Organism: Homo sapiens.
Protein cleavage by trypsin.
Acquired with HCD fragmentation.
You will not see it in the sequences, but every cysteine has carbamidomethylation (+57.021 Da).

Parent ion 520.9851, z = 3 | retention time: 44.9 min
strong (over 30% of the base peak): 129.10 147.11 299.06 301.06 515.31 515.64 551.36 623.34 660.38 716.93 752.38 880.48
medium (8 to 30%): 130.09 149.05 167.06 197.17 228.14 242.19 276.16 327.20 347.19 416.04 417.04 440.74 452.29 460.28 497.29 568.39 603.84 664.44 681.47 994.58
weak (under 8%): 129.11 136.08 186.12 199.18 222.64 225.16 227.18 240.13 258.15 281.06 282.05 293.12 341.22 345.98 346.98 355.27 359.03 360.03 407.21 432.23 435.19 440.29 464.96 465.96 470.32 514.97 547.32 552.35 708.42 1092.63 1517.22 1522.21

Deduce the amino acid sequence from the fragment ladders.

A precursor at m/z 520.9851 with charge 3+ means a neutral mass of 1559.933 Da.

The y ladder begins at 19.018 (water plus a proton) and is read from the C-terminus:
y1 147.11: +128.09 = K
y2 276.16: +129.05 = E
y3 347.19: +71.03 = A
y4 460.28: +113.09 = L/I
y5 623.34: +163.06 = Y
y6 752.38: +129.04 = E
y7 880.48: +128.10 = K
y9 1092.63: +212.15 = a mass that would fit L/I + V
The last y ion falls 468.31 short of MH+, which corresponds to a gap, not read here

b ions in order from the N-terminus, measured from a proton (1.007):
b2 242.19: +241.18 = a mass that would fit K + L/I
b3 355.27: +113.08 = L/I
b5 568.39: +213.12 = a mass that would fit G + R, or N + V
b6 681.47: +113.08 = L/I

From b 355.27, y 1092.63 and the neutral mass: 114.05 = N
From b 568.39, y 1092.63 and the neutral mass: 99.07 = V

Result: {241.18}LNVLKEYLAEK, incomplete where a mass is shown. L stands for leucine or isoleucine, which have the same mass.

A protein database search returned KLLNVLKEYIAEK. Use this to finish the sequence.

241.18 = KL (calculated 241.179)
Its calculated mass is 1559.929 Da, and the precursor gives 1559.933.

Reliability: very high
Assigned peaks:
129.10 y1-H2O
130.09 y1-NH3
136.08 immonium Y
147.11 y1
199.18 int LL-CO
225.16 b2-NH3
227.18 int LL
228.14 int LN
242.19 b2
258.15 y2-H2O
276.16 y2
293.12 int EY
327.20 int LNV
341.22 int LLN
347.19 y3
355.27 b3
432.23 y7-NH3++
440.29 int LLNV
440.74 y7++
452.29 b4-NH3
460.28 y4
497.29 y8++
514.97 precursor-H2O+++
515.31 precursor-NH3+++
515.64 precursor-NH3+++ 13C
551.36 b5-NH3
568.39 b5
603.84 y10++
623.34 y5
660.38 y11++
664.44 b6-NH3
681.47 b6
708.42 y12-NH3++
716.93 y12++
752.38 y6
880.48 y7
1092.63 y9